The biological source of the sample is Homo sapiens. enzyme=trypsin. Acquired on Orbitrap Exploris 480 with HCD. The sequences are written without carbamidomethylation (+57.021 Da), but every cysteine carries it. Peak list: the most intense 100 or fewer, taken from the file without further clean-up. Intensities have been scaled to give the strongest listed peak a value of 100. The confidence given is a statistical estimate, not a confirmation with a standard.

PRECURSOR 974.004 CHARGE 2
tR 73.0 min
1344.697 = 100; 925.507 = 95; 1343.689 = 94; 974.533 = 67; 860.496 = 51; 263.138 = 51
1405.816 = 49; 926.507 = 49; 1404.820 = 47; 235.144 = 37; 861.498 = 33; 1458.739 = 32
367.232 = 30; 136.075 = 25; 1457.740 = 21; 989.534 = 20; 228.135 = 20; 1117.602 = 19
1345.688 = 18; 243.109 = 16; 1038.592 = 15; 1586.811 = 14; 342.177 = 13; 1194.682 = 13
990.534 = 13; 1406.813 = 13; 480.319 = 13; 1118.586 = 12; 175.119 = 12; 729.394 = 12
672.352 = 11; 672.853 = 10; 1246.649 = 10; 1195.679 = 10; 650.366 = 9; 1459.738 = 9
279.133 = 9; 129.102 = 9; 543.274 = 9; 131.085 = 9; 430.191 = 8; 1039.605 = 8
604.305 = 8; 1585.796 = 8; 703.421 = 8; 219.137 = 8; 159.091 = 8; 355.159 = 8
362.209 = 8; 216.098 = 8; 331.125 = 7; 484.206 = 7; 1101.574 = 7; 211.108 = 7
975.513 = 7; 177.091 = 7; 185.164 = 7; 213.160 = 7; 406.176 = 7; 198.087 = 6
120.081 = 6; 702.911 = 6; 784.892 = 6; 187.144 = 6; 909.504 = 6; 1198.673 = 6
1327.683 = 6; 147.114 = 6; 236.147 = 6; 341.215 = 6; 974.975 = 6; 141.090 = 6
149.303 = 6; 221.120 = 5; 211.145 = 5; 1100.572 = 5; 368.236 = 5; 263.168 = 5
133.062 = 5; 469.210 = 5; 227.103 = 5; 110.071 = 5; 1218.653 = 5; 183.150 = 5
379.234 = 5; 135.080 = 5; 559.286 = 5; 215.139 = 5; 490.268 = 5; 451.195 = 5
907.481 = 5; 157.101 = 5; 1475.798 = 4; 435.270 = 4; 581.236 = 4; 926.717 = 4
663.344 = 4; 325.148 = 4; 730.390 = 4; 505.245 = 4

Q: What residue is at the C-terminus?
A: The residue is arginine (R).

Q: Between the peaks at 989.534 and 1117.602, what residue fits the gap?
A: Gap of 128.068 observed, consistent with residue mass 128.059 for glutamine (Q).

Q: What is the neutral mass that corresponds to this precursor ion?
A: The m/z less the proton mass (1.00728), all multiplied by 2, is 1945.993 Da.

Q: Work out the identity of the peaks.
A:
175.119	y1
435.270	y3
650.366	y5
860.496	y7
989.534	y8
1117.602	y9
1246.649	y10
1343.689	y11
672.352	y11++
1457.740	y12
1585.796	y13
263.138	b2
362.209	b3
490.268	b4
604.305	b5
1100.572	y9-NH3
663.344	y11-H2O++
784.892	y13-NH3++
235.144	a2
342.177	VQN internal
355.159	PEQ internal
484.206	PEQE internal
120.081	imm. F
136.075	imm. Y
236.147	a2 isotope
672.853	y11++ isotope
861.498	y7 isotope
990.534	y8 isotope
1101.574	y9-NH3 isotope
1344.697	y11 isotope
1345.688	y11 2nd isotope
1458.739	y12 isotope
1459.738	y12 2nd isotope
1586.811	y13 isotope

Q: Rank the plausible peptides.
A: YVVQNPEQEPLSQFLR
Estimated confidence: 0.99
Alternatives: none in contention

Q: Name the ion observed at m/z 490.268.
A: For m/z 490.268, the assignment is b4: the first 4 residues (YVVQ), charge 1+.

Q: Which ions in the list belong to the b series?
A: b2, b3, b4 and b5.